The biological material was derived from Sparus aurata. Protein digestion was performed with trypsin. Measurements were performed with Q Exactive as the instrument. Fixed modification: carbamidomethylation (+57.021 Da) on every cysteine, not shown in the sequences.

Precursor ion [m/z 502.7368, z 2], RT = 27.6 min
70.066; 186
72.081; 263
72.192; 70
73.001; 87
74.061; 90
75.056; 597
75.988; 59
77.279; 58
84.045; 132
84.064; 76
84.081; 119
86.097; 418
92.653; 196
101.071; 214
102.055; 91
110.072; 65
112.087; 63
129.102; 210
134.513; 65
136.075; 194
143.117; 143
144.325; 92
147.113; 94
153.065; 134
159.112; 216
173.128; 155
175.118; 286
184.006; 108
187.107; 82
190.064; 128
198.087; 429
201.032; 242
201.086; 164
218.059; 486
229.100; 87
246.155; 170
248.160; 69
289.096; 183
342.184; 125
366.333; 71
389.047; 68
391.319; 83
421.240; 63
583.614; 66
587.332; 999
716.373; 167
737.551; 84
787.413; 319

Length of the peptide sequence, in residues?
Its length is 9 residues.

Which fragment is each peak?
| m/z | ion |
|---|---|
| 175.12 | y1 |
| 246.16 | y2 |
| 587.33 | y5 |
| 716.37 | y6 |
| 787.41 | y7 |
| 218.06 | b2 |
| 289.10 | b3 |
| 190.06 | a2 |
| 342.18 | internal-PMI |
| 70.07 | imm(P) |
| 84.05 | imm(E-H2O) |
| 86.10 | imm(L/I) |
| 102.06 | imm(E) |
| 112.09 | imm(R-NH3) |

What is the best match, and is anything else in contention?
GCAEPMIAR [near certain]